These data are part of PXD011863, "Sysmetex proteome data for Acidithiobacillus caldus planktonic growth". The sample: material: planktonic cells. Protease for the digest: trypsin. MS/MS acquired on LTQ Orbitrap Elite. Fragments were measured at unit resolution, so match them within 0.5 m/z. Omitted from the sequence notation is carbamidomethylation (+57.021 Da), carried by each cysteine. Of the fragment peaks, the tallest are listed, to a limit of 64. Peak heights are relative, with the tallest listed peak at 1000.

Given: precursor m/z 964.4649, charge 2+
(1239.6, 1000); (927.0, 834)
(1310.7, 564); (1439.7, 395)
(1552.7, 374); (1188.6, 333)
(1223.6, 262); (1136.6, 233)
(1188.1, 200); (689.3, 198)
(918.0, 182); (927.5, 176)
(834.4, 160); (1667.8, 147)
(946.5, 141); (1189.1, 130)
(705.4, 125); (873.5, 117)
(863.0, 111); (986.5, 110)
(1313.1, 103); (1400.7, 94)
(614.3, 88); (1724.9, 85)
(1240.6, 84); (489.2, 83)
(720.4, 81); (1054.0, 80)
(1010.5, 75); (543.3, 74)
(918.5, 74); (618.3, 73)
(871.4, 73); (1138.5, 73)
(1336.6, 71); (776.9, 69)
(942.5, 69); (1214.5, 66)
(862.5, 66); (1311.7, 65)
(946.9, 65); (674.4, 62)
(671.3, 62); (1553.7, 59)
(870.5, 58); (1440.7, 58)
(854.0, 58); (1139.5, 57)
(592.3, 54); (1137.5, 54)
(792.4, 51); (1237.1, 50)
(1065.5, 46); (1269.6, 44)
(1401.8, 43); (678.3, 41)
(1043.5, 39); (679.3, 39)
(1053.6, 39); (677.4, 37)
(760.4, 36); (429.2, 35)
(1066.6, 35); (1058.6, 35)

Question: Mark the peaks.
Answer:
489.2,y5
618.3,y6
689.3,y7
942.5,y10
1136.6,y12
1223.6,y13
1336.6,y14
592.3,b5
705.4,b6
792.4,b7
986.5,b9
1043.5,b10
1239.6,b12
1310.7,b13
1439.7,b14
720.4,b14^2+
1552.7,b15
776.9,b15^2+
1667.8,b16
834.4,b16^2+
1724.9,b17
863.0,b17^2+
927.0,b18^2+
671.3,y7-H2O
918.0,b18-H2O^2+
677.4,a6
1137.5,y12 isotope
1240.6,b12 isotope
1311.7,b13 isotope
1440.7,b14 isotope
1553.7,b15 isotope

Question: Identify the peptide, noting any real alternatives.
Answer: ALMEFLSGHGPVAELDGQG (prob. 99%)

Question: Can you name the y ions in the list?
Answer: y5, y6, y7, y10, y12, y13 and y14.

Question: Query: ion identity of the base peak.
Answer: The annotation at m/z 1239.6 is b12, which stands for the first 12 residues (ALMEFLSGHGPV), charge 1+.

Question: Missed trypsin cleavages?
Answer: There are none.